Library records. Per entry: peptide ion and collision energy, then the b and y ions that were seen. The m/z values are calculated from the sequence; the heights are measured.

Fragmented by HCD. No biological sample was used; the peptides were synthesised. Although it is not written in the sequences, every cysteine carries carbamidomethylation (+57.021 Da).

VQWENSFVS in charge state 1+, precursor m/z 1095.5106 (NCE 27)
228.1343 ... 1.00 [b2]
414.2136 ... 0.55 [b3]
543.2562 ... 0.57 [b4]
553.2617 ... 0.11 [y5]
657.2991 ... 0.31 [b5]
682.3043 ... 0.10 [y6]
744.3311 ... 0.67 [b6]
868.3835 ... 0.20 [y7]
891.3995 ... 0.58 [b7]
990.4680 ... 0.44 [b8]

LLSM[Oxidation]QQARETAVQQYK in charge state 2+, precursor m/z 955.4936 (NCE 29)
147.1128 ... 0.30 [y1]
310.1761 ... 1.00 [y2]
438.2347 ... 0.50 [y3]
566.2933 ... 0.80 [y4]
623.3165 ... 0.30 [b11(2+)]
665.3617 ... 0.50 [y5]
736.3988 ... 0.20 [y6]
736.8799 ... 0.30 [b13(2+)]
800.9092 ... 0.20 [b14(2+)]
837.4465 ... 0.30 [y7]
842.4096 ... 0.50 [y14(2+)]
1174.5885 ... 0.30 [b10]
1193.6273 ... 0.20 [y10]
1245.6256 ... 0.30 [b11]
1344.6940 ... 0.90 [b12]
1449.7445 ... 0.20 [y12]
1472.7526 ... 0.70 [b13]
1600.8112 ... 0.40 [b14]

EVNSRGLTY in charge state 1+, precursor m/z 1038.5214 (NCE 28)
229.1183 ... 0.07 [b2]
343.1612 ... 0.15 [b3]
430.1932 ... 0.08 [b4]
586.2944 ... 1.00 [b5]
696.3675 ... 0.20 [y6]
756.3999 ... 0.17 [b7]
857.4476 ... 0.57 [b8]
909.4789 ... 0.83 [y8]

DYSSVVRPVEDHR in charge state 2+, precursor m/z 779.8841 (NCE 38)
175.1190 ... 0.32 [y1]
279.0975 ... 0.09 [b2]
312.1779 ... 1.00 [y2]
366.1296 ... 0.03 [b3]
427.2048 ... 0.02 [y3]
453.1616 ... 0.01 [b4]
722.3706 ... 0.06 [y12(2+)]
752.3686 ... 0.10 [y6]
807.3995 ... 0.05 [b7]
1132.5634 ... 0.18 [b10]
1247.5902 ... 0.47 [b11]
1384.6492 ... 0.03 [b12]

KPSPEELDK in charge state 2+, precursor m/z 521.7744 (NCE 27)
147.1128 ... 0.15 [y1]
226.1550 ... 0.21 [b2]
262.1397 ... 0.10 [y2]
313.1870 ... 0.04 [b3]
375.2238 ... 0.08 [y3]
409.2005 ... 0.02 [y7(2+)]
448.7216 ... 0.01 [b8(2+)]
457.7269 ... 0.35 [y8(2+)]
504.2664 ... 0.10 [y4]
539.2824 ... 0.05 [b5]
668.3250 ... 0.08 [b6]
730.3618 ... 0.24 [y6]
781.4091 ... 0.08 [b7]
817.3938 ... 0.32 [y7]
896.4360 ... 0.26 [b8]
914.4465 ... 1.00 [y8]

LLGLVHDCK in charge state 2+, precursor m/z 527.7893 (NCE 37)
147.1128 ... 0.22 [y1]
227.1754 ... 0.30 [b2]
280.1183 ... 0.04 [y4(2+)]
284.1969 ... 0.46 [b3]
307.1435 ... 0.63 [y2]
329.6525 ... 0.04 [y5(2+)]
414.7053 ... 0.14 [y7(2+)]
422.1704 ... 0.33 [y3]
471.2473 ... 0.09 [y8(2+)]
559.2293 ... 0.95 [y4]
658.2977 ... 0.45 [y5]
771.3818 ... 0.03 [y6]
828.4033 ... 1.00 [y7]
941.4873 ... 0.19 [y8]

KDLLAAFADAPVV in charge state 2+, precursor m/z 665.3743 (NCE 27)
118.0863 ... 0.06 [y1]
217.1547 ... 0.04 [y2]
244.1292 ... 0.03 [b2]
314.2074 ... 0.91 [y3]
357.2133 ... 0.03 [b3]
380.2236 ... 0.01 [b7(2+)]
385.2445 ... 0.09 [y4]
415.7422 ... 0.02 [b8(2+)]
470.2973 ... 0.08 [b4]
473.2556 ... 0.13 [b9(2+)]
500.2715 ... 0.03 [y5]
508.7742 ... 0.26 [b10(2+)]
541.3344 ... 0.13 [b5]
557.3006 ... 0.24 [b11(2+)]
571.3086 ... 0.07 [y6]
606.8348 ... 0.03 [b12(2+)]
612.3715 ... 0.18 [b6]
718.3770 ... 0.04 [y7]
759.4399 ... 0.16 [b7]
789.4141 ... 0.02 [y8]
830.4771 ... 0.07 [b8]
945.5040 ... 0.17 [b9]
1016.5411 ... 1.00 [b10]
1212.6624 ... 0.08 [b12]

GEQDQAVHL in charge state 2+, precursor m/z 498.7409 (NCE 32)
187.0713 ... 0.40 [b2]
269.1608 ... 1.00 [y2]
315.1299 ... 0.15 [b3]
368.2292 ... 0.24 [y3]
405.7089 ... 0.05 [y7(2+)]
430.1569 ... 0.04 [b4]
439.2664 ... 0.24 [y4]
567.3250 ... 0.12 [y5]
682.3519 ... 0.40 [y6]
810.4105 ... 0.20 [y7]

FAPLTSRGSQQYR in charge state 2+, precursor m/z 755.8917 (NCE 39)
175.1190 ... 1.00 [y1]
219.1128 ... 0.46 [b2]
316.1656 ... 0.20 [b3]
338.1823 ... 0.17 [y2]
447.7307 ... 0.09 [y7(2+)]
466.2408 ... 0.11 [y3]
491.2467 ... 0.14 [y8(2+)]
541.7705 ... 0.09 [y9(2+)]
594.2994 ... 0.09 [y4]
646.8389 ... 0.83 [y11(2+)]
681.3315 ... 0.11 [y5]
682.3575 ... 0.26 [y12(2+)]
738.3529 ... 0.74 [y6]
773.4304 ... 0.09 [b7]
1045.5425 ... 0.06 [b10]
1173.6011 ... 0.09 [b11]
1292.6705 ... 0.06 [y11]
1336.6644 ... 0.09 [b12]

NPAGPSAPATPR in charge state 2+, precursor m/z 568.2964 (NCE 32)
175.1190 ... 0.02 [y1]
212.1030 ... 0.54 [b2]
272.1717 ... 0.09 [y2]
283.1401 ... 0.21 [b3]
340.1616 ... 0.14 [b4]
373.2194 ... 0.02 [y3]
398.7192 ... 0.11 [y8(2+)]
427.2299 ... 0.04 [y9(2+)]
444.2565 ... 0.02 [y4]
511.2749 ... 0.28 [y11(2+)]
541.3093 ... 0.65 [y5]
595.2834 ... 0.01 [b7]
612.3464 ... 0.13 [y6]
699.3784 ... 0.09 [y7]
796.4312 ... 0.68 [y8]
853.4526 ... 1.00 [y9]
924.4897 ... 0.24 [y10]

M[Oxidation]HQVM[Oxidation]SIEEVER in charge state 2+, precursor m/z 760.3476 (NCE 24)
175.1190 ... 0.25 [y1]
285.1016 ... 1.00 [b2]
304.1616 ... 0.10 [y2]
403.2299 ... 0.15 [y3]
413.1602 ... 0.55 [b3]
512.2286 ... 0.40 [b4]
532.2725 ... 0.15 [y4]
659.2640 ... 0.20 [b5]
661.3151 ... 0.20 [y5]
686.8299 ... 0.35 [y11(2+)]
774.3992 ... 0.05 [y6]
861.4312 ... 0.30 [y7]
1008.4666 ... 0.50 [y8]
1107.5350 ... 0.65 [y9]
1235.5936 ... 0.80 [y10]

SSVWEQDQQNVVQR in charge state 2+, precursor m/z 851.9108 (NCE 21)
175.0713 ... 0.02 [b2]
175.1190 ... 0.30 [y1]
274.1397 ... 0.12 [b3]
303.1775 ... 0.58 [y2]
402.2459 ... 1.00 [y3]
460.2191 ... 0.27 [b4]
501.3144 ... 0.18 [y4]
557.7836 ... 0.04 [y9(2+)]
589.2617 ... 0.26 [b5]
615.3573 ... 0.33 [y5]
622.3049 ... 0.06 [y10(2+)]
715.3445 ... 1.00 [y11(2+)]
717.3203 ... 0.12 [b6]
743.4158 ... 0.25 [y6]
764.8788 ... 0.25 [y12(2+)]
808.3948 ... 0.02 [y13(2+)]
832.3472 ... 0.12 [b7]
871.4744 ... 0.23 [y7]
960.4058 ... 0.09 [b8]
986.5014 ... 0.38 [y8]
1088.4644 ... 0.12 [b9]
1114.5599 ... 0.48 [y9]
1202.5072 ... 0.07 [b10]
1243.6025 ... 0.43 [y10]
1301.5757 ... 0.33 [b11]
1400.6440 ... 0.14 [b12]
1429.6819 ... 0.11 [y11]
1528.7026 ... 0.08 [b13]

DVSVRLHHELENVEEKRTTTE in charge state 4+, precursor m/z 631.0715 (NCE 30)
148.0604 ... 0.23 [y1]
215.1026 ... 0.15 [b2]
249.1081 ... 0.09 [y2]
368.2034 ... 0.08 [y6(2+)]
404.2272 ... 0.03 [b7(2+)]
432.7247 ... 0.17 [y7(2+)]
472.7567 ... 0.11 [b8(2+)]
477.2443 ... 0.02 [b12(3+)]
497.2460 ... 0.05 [y8(2+)]
537.2780 ... 0.22 [b9(2+)]
546.7802 ... 0.02 [y9(2+)]
557.3042 ... 0.03 [b5]
572.2796 ... 0.63 [y14(3+)]
593.8200 ... 0.08 [b10(2+)]
603.8017 ... 0.05 [y10(2+)]
607.3046 ... 0.09 [y5]
617.9659 ... 0.02 [y15(3+)]
658.3413 ... 0.24 [b11(2+)]
668.3230 ... 0.07 [y11(2+)]
670.3882 ... 0.07 [b6]
691.0275 ... 0.02 [b17(3+)]
707.6943 ... 0.03 [y17(3+)]
715.3628 ... 0.48 [b12(2+)]
724.8650 ... 0.21 [y12(2+)]
735.3995 ... 0.13 [y6]
740.7171 ... 0.09 [y18(3+)]
758.3926 ... 0.10 [b19(3+)]
764.8970 ... 0.15 [b13(2+)]
769.7278 ... 1.00 [y19(3+)]
789.3863 ... 0.25 [y13(2+)]
792.0752 ... 0.11 [b20(3+)]
807.4471 ... 0.42 [b7]
829.4183 ... 0.11 [b14(2+)]
857.9158 ... 0.11 [y14(2+)]
864.4421 ... 0.16 [y7]
893.9396 ... 0.07 [b15(2+)]
993.4847 ... 0.14 [y8]
1092.5531 ... 0.02 [y9]

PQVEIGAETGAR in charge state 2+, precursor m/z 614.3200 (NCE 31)
175.1190 ... 0.06 [y1]
226.1186 ... 1.00 [b2]
303.1775 ... 0.03 [y3]
325.1870 ... 0.31 [b3]
404.2252 ... 0.11 [y4]
454.2296 ... 0.29 [b4]
533.2678 ... 0.06 [y5]
565.7936 ... 0.02 [y11(2+)]
567.3137 ... 0.07 [b5]
604.3049 ... 0.10 [y6]
661.3264 ... 0.75 [y7]
774.4105 ... 0.42 [y8]
903.4531 ... 0.61 [y9]
1002.5214 ... 0.90 [y10]
1130.5801 ... 0.09 [y11]